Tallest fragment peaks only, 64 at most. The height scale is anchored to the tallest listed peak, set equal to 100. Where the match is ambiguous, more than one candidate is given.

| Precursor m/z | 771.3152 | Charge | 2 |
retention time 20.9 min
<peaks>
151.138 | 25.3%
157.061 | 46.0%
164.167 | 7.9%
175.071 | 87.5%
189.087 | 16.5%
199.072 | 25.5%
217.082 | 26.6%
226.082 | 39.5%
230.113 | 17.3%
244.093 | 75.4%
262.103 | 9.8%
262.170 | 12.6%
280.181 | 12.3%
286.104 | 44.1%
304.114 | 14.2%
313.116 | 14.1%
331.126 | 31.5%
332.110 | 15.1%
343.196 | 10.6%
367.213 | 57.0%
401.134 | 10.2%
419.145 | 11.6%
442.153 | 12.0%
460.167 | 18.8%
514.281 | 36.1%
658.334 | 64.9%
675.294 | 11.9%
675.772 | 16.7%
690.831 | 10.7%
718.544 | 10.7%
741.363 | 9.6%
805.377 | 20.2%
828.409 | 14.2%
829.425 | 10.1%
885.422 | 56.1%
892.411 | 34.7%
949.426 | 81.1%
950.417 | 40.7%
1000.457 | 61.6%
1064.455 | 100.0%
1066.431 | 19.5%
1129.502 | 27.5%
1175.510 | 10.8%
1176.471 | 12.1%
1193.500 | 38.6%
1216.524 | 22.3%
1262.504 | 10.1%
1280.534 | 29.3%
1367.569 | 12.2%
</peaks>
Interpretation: SSSSEDGSM[Oxidation]GSFSEK[Label:2H(4)], probability 99%
Chemical formula: C59H88[2H]4N16O30S
Error: +1.4 ppm
Explained intensity: 83%
Bonds covered: 12 of 14
Observed mass: 1540.616 Da
Explained peaks: 151.14 y1, 280.18 y2, 367.21 y3, 514.28 y4, 658.33 y6, 805.38 y7, 892.41 y8, 949.43 y9, 1064.46 y10, 1193.50 y11, 1280.53 y12, 1367.57 y13, 175.07 b2, 262.10 b3, 262.17 y2-H2O, 828.41 y8-CH4SO, 885.42 y9-CH4SO, 1000.46 y10-CH4SO, 1129.50 y11-CH4SO, 1176.47 y11-NH3, 1216.52 y12-CH4SO, 1262.50 y12-H2O, 675.77 y13-NH3++, 157.06 b2-H2O, 244.09 b3-H2O, 331.13 b4-H2O, 460.17 b5-H2O, 189.09 internal SE-CO, 199.07 internal SE-H2O, 217.08 internal SE, 286.10 internal SSE-H2O, 304.11 internal SSE, 332.11 internal SED, 419.15 internal SSED

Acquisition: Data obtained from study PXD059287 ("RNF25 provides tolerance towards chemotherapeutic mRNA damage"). The sample analysed here came from Homo sapiens. Sample conditions: strain: HAP1; material: cells; dose: 5 µM; time: 4 hours; extract: diGly (ubiquitin remnant) peptide enrichment. Proteins were digested with trypsin. The peptide ions were fragmented by HCD; the mass spectrometer was Q Exactive Plus.